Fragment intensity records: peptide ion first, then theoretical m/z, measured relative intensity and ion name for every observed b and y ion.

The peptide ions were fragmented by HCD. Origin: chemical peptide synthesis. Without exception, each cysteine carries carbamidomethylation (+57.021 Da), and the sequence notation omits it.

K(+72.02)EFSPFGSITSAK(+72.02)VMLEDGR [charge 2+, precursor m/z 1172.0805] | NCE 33
175.12 22 y1+
232.14 100 y2+
330.17 79 b2+
347.17 24 y3+
476.21 20 y4+
477.23 46 b3+
564.27 9 b4+
589.29 22 y5+
589.30 22 y10++
720.33 36 y6+
819.40 28 y7+
890.45 2 y16++
952.44 2 b8+
1019.52 18 y8+
1090.56 15 y9+
1177.59 29 y10+
1278.64 50 y11+
1391.72 16 y12+
1478.75 14 y13+
1535.77 21 y14+
1682.84 8 y15+
1779.89 21 y16+
1866.93 6 y17+
1867.95 17 b16+

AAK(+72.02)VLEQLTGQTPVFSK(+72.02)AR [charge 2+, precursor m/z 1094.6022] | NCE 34
143.08 2 b2+
175.12 12 y1+
246.16 8 y2+
343.20 100 b3+
442.27 27 b4+
446.27 7 y3+
533.30 14 y4+
553.30 3 y9++
555.35 12 b5+
632.34 1 y11++
680.37 16 y5+
684.39 9 b6+
779.44 1 y6+
812.45 7 b7+
876.49 55 y7+
925.54 6 b8+
977.54 25 y8+
1026.58 1 b9+
1083.60 1 b10+
1105.60 14 y9+
1162.62 50 y10+
1263.67 65 y11+
1376.75 29 y12+
1504.81 22 y13+
1633.85 19 y14+
1746.94 16 y15+
1846.01 4 y16+

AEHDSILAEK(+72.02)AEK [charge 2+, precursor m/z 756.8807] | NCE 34
147.11 57 y1+
201.09 14 b2+
276.16 24 y2+
338.15 45 b3+
347.19 40 y3+
453.17 46 b4+
540.20 44 b5+
547.31 52 y4+
653.29 31 b6+
656.84 100 y11++
676.35 28 y5+
721.36 5 y12++
747.39 61 y6+
766.37 33 b7+
837.41 19 b8+
860.47 87 y7+
966.45 26 b9+
973.56 29 y8+
1060.59 75 y9+
1166.57 15 b10+
1175.62 82 y10+
1237.61 11 b11+
1312.67 12 y11+
1366.65 6 b12+

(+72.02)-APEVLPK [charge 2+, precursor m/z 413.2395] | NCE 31
144.07 11 b1+
147.11 16 y1+
241.12 2 b2+
244.17 37 y2+
341.71 100 y6++
357.25 8 y3+
370.16 3 b3+
456.32 11 y4+
469.23 3 b4+
582.31 1 b5+
585.36 16 y5+
679.37 1 b6+
682.41 29 y6+

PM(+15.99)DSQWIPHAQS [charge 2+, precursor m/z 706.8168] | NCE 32
106.05 3 y1+
234.11 6 y2+
245.10 32 b2+
305.15 9 y3+
360.12 21 b3+
442.20 36 y4+
447.15 16 b4+
527.26 2 y9++
539.26 100 y5+
554.75 18 b9++
575.21 11 b5+
590.27 5 b10++
652.34 20 y6+
654.30 6 b11++
658.29 2 y11++
761.29 10 b6+
838.42 8 y7+
874.38 22 b7+
966.48 10 y8+
971.43 2 b8+
1053.51 9 y9+
1168.54 14 y10+
1179.53 1 b10+
1315.57 1 y11+

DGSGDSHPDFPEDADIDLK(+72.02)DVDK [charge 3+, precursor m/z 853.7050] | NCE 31
147.11 98 y1+
173.06 62 b2+
260.09 10 b3+
262.14 72 y2+
361.21 49 y3+
432.14 13 b5+
452.73 3 y7++
476.24 40 y4+
519.17 19 b6+
656.23 20 b7+
676.35 67 y5+
771.78 36 b15++
789.44 100 y6+
846.40 17 y14++
868.31 24 b9+
904.46 94 y7+
942.38 9 b18++
952.44 8 y16++
1015.38 88 b10+
1017.55 22 y8+
1064.49 2 y18++
1112.43 2 b11+
1132.57 20 y9+
1149.49 6 b21++
1150.51 19 y20++
1203.61 11 y10+
1241.47 2 b12+
1318.64 12 y11+
1356.50 4 b13+
1427.53 12 b14+
1542.56 20 b15+
1544.73 3 y13+
1655.65 3 b16+

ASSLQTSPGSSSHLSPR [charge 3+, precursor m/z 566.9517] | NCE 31
159.08 5 b2+
175.12 22 y1+
246.11 11 b3+
272.17 12 y2+
305.18 3 y5++
359.19 20 b4+
392.21 3 y7++
472.29 11 y4+
487.25 3 b5+
512.76 100 y10++
556.28 13 y11++
606.80 10 y12++
670.83 4 b14++
670.83 4 y13++
696.38 2 y6+
783.41 2 y7+
814.41 8 y16++
870.44 1 y8+
927.46 1 y9+
1024.52 27 y10+
1111.55 4 y11+
1212.60 2 y12+
1340.64 4 b14+
1340.66 4 y13+

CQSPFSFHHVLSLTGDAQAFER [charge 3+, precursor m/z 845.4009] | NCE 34
175.12 45 y1+
226.12 6 y3++
289.10 88 b2+
304.16 5 y2+
376.13 57 b3+
451.23 11 y3+
522.27 22 y4+
564.74 8 b9++
614.27 7 b10++
620.25 2 b5+
650.33 9 y5+
714.33 4 b12++
721.36 75 y6+
772.40 7 y14++
836.39 14 y7+
840.93 16 y15++
893.41 60 y8+
914.46 3 y16++
957.98 10 y17++
991.41 12 b8+
994.46 87 y9+
1031.51 6 y18++
1080.04 45 y19++
1107.54 31 y10+
1123.55 32 y20++
1128.47 6 b9+
1194.57 86 y11+
1307.66 100 y12+
1406.73 47 y13+
1543.79 41 y14+
1680.85 6 y15+

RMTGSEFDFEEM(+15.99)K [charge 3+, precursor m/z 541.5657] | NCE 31
147.11 28 y1+
212.10 5 y3++
276.62 1 y4++
288.15 13 b2+
294.15 17 y2+
350.15 13 y5++
389.20 3 b3+
405.18 5 b7++
423.19 7 y3+
446.22 14 b4+
481.20 3 y7++
533.25 26 b5+
552.23 14 y4+
662.29 100 b6+
699.30 38 y5+
809.36 6 b7+
814.33 9 y6+
924.39 21 b8+
961.40 4 y7+
1200.50 1 b10+